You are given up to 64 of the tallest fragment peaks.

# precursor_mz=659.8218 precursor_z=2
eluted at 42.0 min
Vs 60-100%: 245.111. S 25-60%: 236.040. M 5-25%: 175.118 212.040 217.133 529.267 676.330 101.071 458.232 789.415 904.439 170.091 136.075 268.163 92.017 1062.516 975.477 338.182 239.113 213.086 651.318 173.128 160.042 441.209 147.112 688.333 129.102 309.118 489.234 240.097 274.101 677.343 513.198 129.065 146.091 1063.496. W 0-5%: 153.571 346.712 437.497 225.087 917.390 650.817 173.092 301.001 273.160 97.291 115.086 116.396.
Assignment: QQSADLFAGPER, probability 0.99
Modifications: none; Chemical formula: C56H87N17O20; Calculated monoisotopic mass: 1317.6313 Da; Precursor mass error: -1.7 ppm; Cleavages seen: 8 of 11; Protein: Replication-associated recombination protein A (NITMOv2_4058, A0A0K2GIL3); Location: 5-16; Measured neutral mass: 1317.629 Da
Fragment annotation: y1 (175.118); y4 (458.232); y5 (529.267); y6 (676.330); y7 (789.415); y8 (904.439); y9 (975.477); y10 (1062.516); y4-NH3 (441.209); b2-H2O (239.113); b2-NH3 (240.097); b5-NH3 (513.198); a1 (101.071); p-H2O++ (650.817); SAD internal (274.101)

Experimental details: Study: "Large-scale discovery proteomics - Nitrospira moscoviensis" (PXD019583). The sample material stems from Nitrospira moscoviensis. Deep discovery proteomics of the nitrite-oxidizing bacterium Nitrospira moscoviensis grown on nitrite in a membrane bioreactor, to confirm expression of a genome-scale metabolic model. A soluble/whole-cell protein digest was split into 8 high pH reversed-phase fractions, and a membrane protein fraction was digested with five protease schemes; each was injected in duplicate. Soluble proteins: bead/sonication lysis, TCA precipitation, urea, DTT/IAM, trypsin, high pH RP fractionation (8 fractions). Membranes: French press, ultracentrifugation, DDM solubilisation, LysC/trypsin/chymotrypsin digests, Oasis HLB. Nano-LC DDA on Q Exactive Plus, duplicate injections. Experimental condition: run type: fraction series; strain: M-1; genome: NZ_CP011801.1; material: cells; medium: NOB mineral salts medium with nitrite; setting: membrane bioreactor, steady state; extract: soluble protein fraction, high pH reversed-phase fractionated; fraction: high pH fraction 2. Protein digestion was performed with trypsin.